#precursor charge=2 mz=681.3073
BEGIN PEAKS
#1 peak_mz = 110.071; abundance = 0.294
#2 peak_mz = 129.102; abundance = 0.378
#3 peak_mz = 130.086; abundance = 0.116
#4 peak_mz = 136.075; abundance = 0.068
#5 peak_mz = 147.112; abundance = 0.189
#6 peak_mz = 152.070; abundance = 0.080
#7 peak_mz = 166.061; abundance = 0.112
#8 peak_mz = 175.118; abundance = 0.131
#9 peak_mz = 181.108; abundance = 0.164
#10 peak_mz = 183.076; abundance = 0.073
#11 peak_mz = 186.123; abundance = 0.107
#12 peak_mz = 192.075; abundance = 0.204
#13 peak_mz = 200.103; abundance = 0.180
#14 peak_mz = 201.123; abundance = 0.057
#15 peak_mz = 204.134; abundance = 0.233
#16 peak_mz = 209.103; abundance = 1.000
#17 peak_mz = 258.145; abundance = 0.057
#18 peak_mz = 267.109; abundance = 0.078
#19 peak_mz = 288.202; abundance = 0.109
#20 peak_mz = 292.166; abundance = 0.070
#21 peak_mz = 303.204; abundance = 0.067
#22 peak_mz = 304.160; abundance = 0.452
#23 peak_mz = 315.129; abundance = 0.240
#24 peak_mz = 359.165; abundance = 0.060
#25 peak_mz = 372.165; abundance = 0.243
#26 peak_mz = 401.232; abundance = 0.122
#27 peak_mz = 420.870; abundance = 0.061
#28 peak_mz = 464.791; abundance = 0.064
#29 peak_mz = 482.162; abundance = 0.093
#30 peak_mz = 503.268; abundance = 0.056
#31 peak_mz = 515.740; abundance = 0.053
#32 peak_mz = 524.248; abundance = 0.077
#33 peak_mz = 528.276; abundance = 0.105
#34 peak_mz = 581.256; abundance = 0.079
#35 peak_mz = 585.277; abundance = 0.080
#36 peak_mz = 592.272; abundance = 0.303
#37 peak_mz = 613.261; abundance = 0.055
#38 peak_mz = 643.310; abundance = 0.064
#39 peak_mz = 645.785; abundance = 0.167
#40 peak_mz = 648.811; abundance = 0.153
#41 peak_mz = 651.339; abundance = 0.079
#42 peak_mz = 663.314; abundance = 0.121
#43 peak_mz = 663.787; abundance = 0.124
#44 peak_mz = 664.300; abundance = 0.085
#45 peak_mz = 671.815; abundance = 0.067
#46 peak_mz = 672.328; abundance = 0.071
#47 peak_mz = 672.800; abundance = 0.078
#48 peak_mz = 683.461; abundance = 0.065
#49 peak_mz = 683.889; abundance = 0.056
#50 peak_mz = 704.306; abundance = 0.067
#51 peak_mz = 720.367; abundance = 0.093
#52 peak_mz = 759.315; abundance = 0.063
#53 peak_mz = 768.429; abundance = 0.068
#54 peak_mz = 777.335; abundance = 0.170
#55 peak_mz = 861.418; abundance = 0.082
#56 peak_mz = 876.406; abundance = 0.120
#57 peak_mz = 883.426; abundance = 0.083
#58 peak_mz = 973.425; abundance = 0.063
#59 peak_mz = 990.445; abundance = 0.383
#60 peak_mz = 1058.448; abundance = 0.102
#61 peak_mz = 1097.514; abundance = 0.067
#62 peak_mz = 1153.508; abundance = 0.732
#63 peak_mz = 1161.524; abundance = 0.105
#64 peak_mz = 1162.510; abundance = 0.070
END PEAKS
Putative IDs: {"AHYNVQETDER": 0.99}
Modifications: none
Chemical formula: C56H84N18O22
Precursor mass error: -0.5 ppm
Precursor neutral mass: 1360.600 Da
Annotation: 110.071 [imm H], 136.075 [imm Y], 175.118 [y1], 181.108 [a2], 209.103 [b2], 304.160 [y2], 372.165 [b3], 585.277 [b5], 645.785 [y10++], 777.335 [y6], 876.406 [y7], 973.425 [y8-NH3], 990.445 [y8], 1058.448 [b9], 1153.508 [y9]

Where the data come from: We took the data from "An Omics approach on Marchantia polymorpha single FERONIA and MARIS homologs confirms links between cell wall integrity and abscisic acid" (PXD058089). The sample material stems from Marchantia polymorpha. Conditions of this sample: run type: fraction series; material: thallus with rhizoids; pooled conditions: Tak-1, Tak-2, Mpfer-1, Mpmri-1; extract: strong cation exchange fractionation; fraction: SCX fraction 8. For digestion, trypsin was used. Spectra from Q Exactive Plus, fragmentation method HCD.